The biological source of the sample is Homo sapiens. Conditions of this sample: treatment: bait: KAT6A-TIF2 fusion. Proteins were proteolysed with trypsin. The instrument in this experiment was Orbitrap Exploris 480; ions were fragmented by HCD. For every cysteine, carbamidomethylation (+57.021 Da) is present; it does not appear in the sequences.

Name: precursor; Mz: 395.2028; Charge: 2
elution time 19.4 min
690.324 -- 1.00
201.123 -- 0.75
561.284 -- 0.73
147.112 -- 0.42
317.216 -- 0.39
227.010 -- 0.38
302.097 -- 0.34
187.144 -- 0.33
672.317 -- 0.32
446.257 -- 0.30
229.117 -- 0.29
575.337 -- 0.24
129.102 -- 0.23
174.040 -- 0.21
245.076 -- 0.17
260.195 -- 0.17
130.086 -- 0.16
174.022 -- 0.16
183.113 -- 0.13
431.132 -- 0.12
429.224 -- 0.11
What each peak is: y1-H2O = 129.102, y1-NH3 = 130.086, y1 = 147.112, a2 = 201.123, b2 = 229.117, int ED = 245.076, y2 = 260.195, int DEG = 302.097, y3 = 317.216, y4 = 446.257, y5 = 561.284, y6-H2O = 672.317, y6 = 690.324
First choice: VEDEGLK
Assignment confidence: near certain
Chemical formula: C33H56N8O14 | Calculated monoisotopic mass: 788.3916 Da | Mass error: -0.7 ppm | Matched intensity: 76% | Cleavages seen: 6 of 6 | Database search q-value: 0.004 | Source protein: Heat shock 70 kDa protein 1A (HSPA1A, P0DMV8) | Residues: 553-559 | Measured neutral mass: 788.391 Da